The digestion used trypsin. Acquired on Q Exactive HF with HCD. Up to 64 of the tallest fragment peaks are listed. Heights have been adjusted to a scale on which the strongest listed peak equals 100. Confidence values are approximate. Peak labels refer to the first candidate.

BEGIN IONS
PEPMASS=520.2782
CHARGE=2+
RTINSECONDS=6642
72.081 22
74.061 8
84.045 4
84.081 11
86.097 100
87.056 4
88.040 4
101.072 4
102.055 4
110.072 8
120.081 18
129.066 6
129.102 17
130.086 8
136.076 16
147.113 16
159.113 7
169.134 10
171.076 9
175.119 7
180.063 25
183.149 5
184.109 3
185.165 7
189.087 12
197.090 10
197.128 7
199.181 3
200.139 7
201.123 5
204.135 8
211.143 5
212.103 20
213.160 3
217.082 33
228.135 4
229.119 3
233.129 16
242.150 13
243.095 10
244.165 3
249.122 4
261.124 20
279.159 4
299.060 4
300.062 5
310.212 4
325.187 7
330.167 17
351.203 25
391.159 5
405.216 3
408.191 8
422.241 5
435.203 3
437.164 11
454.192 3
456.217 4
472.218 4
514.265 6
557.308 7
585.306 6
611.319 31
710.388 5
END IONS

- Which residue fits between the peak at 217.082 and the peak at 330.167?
  Observed 113.085, residue mass 113.084, matched to leucine or isoleucine (L/I).

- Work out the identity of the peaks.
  {"y1 +K": 147.113, "y2 +G": 204.135, "y3 +F": 351.203, "y4 +Y": 514.265, "y5 +P": 611.319, "y6 +V": 710.388, "b2 +TD": 217.082, "b3 +L": 330.167, "y1-H2O": 129.102, "y1-NH3": 130.086, "y4-NH3^2": 249.122, "a1": 74.061, "a2": 189.087, "int VP-CO": 169.134, "int LV-CO": 185.165, "int VP": 197.128, "int DL-CO": 201.123, "int LV": 213.160, "int DL": 229.119, "int PY-CO": 233.129, "int PY": 261.124, "int LVP": 310.212, "int PYF": 408.191, "Imm-V": 72.081, "Imm-K-NH3": 84.081, "Imm-L/I": 86.097, "Imm-D": 88.040, "Imm-F": 120.081, "Imm-Y": 136.076}

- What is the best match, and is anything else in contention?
  TDLVPYFGK
How sure: very strong

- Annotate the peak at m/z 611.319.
  At m/z 611.319: y5, corresponding to the last 5 residues (PYFGK), charge 1+.

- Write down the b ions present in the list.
  b2 and b3.

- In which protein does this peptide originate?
  LAMP family protein lmp-1 (lmp-1, Q11117, Caenorhabditis elegans), residues 124 to 132.

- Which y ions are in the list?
  y1, y2, y3, y4, y5 and y6.